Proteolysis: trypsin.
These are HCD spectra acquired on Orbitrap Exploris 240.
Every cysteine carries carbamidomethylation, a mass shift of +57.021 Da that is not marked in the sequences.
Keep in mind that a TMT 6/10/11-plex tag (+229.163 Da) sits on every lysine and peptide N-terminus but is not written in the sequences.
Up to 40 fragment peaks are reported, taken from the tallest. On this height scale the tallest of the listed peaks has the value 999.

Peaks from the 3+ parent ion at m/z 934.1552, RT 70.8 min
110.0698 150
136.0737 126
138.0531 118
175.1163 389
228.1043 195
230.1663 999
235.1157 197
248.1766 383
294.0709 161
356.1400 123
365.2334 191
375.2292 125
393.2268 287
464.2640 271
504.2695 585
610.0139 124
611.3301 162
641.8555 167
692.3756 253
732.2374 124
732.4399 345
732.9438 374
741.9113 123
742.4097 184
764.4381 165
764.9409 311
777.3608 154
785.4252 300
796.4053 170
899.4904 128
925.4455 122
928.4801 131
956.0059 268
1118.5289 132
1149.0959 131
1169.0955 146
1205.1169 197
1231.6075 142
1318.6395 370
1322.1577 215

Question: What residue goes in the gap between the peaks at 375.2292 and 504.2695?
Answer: Gap 129.0403: glutamate (E), residue mass 129.0426.

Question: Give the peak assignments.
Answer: 175.1163 [y1 +R], 375.2292 [y3 +VT], 504.2695 [y4 +E], 777.3608 [y7 +SAD], 1118.5289 [y10 +NNL], 1231.6075 [y11 +L], 1318.6395 [y12 +S], 1169.0955 [y19^2], 393.2268 [b1 +Y], 464.2640 [b2 +A], 611.3301 [b3 +F], 796.4053 [b5 +GQ], 925.4455 [b6 +E], 641.8555 [b7^2 +K], 692.3756 [b8^2 +T], 741.9113 [b9^2 +V], 785.4252 [b10^2 +S], 956.0059 [b13^2 +LNN], 1149.0959 [b17^2], 365.2334 [a1], 928.4801 [parent-NH3^3], 136.0737 [Y immonium], 230.1663 [intact tag], 742.4097 [b9^2 isotope]

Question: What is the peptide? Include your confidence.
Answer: YAFGQEKTVSLNNLSADEVTR [0.99]